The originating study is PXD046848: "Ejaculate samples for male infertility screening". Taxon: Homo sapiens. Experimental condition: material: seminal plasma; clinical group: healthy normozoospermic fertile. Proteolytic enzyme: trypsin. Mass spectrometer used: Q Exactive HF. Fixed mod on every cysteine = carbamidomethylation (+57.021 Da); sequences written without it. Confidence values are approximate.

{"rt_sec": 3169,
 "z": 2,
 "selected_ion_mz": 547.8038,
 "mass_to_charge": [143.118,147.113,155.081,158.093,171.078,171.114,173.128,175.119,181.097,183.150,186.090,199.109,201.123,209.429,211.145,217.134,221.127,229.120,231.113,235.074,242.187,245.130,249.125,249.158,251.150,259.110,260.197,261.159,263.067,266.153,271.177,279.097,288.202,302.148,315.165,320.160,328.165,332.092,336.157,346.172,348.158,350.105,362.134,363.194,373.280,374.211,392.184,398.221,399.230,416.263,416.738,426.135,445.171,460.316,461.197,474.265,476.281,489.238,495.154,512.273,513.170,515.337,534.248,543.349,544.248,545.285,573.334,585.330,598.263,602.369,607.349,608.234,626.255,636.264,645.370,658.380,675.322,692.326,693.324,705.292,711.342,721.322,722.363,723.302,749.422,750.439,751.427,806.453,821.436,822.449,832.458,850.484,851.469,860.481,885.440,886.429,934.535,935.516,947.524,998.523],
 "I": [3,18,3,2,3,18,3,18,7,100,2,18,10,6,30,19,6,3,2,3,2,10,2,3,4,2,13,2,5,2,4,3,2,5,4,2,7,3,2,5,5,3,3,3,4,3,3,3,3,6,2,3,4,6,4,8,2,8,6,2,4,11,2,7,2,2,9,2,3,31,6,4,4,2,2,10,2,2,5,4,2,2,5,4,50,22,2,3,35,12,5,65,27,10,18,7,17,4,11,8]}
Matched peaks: 175.119 [y1 +R], 288.202 [y2 +L], 416.263 [y3 +Q], 515.337 [y4 +V], 602.369 [y5 +S], 749.422 [y6 +F], 850.484 [y7 +T], 947.524 [y8 +P], 474.265 [y8(2+)], 245.130 [b2 +FP], 346.172 [b3 +T], 158.093 [y1-17], 271.177 [y2-17], 399.230 [y3-17], 585.330 [y5-17], 832.458 [y7-18], 416.738 [y7-18(2+)], 328.165 [b3-18], 217.134 [a2], 315.165 [int. SVQ], 336.157 [int. TFS]
Suggested sequence: FPTFSVQLR, very strong
Mods: none | Calculated monoisotopic mass: 1093.5920 Da | Share of listed intensity explained: 31% | Bonds covered: 8 of 8 | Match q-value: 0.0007 | Organism: Homo sapiens | Precursor neutral mass: 1093.593 Da | Peptide ends: one end was not made by the enzyme